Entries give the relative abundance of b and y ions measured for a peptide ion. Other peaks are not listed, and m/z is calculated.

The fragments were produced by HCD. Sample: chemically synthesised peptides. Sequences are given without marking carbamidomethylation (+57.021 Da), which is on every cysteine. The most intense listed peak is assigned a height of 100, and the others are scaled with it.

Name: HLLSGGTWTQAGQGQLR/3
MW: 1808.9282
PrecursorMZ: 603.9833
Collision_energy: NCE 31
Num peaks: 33
175.119 25 y1
251.150 34 b2
288.203 11 y2
301.174 1 y5++
329.685 2 y6++
333.682 3 b7++
364.234 6 b3
416.262 5 y3
426.722 4 b8++
451.266 5 b4
473.283 26 y4
477.246 17 b9++
508.288 3 b5
541.275 2 b10++
565.309 9 b6
572.797 1 y10++
576.793 5 b11++
601.342 17 y5
605.304 2 b12++
623.320 1 y11++
658.363 100 y6
666.357 32 b7
697.844 1 b14++
729.400 74 y7
780.400 3 y15++
852.436 17 b8
857.459 31 y8
953.484 7 b9
958.506 8 y9
1081.542 2 b10
1144.586 1 y10
1152.580 1 b11
1209.601 1 b12

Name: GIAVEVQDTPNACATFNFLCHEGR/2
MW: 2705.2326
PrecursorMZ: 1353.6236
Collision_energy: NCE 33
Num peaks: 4
175.119 58 y1
341.218 50 b4
361.183 53 y3
1355.626 100 b13

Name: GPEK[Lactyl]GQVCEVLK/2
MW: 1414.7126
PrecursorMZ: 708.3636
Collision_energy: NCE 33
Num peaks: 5
147.113 100 y1
155.081 34 b2
260.197 70 y2
359.265 61 y3
488.308 35 y4

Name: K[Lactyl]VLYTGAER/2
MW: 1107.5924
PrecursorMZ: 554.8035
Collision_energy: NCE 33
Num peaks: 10
175.119 20 y1
300.192 23 b2
304.162 2 y2
403.226 1 b7++
413.276 10 b3
432.220 8 y4
533.268 15 y5
696.331 36 y6
809.415 100 y7
908.484 15 y8

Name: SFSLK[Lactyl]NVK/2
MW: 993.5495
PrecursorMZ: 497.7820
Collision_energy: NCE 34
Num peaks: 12
147.113 10 y1
235.108 21 b2
246.181 6 y2
322.140 5 b3
337.216 3 y5++
360.224 21 y3
380.732 1 y6++
454.266 1 y7++
560.340 34 y4
673.424 18 y5
760.456 100 y6
907.525 2 y7

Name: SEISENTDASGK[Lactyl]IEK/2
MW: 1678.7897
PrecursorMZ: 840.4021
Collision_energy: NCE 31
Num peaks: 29
147.113 10 y1
217.082 100 b2
276.155 11 y2
330.166 21 b3
389.239 13 y3
417.198 10 b4
510.764 1 y9++
546.241 4 b5
567.786 1 y10++
589.356 3 y4
646.286 1 b12++
646.377 14 y5
660.284 2 b6
732.365 1 y13++
733.409 17 y6
761.331 3 b7
767.349 1 b14++
804.446 22 y7
876.358 1 b8
919.473 20 y8
947.395 1 b9
1020.521 18 y9
1091.449 1 b11
1134.564 24 y10
1263.606 10 y11
1291.565 1 b12
1350.638 25 y12
1404.649 1 b13
1463.722 3 y13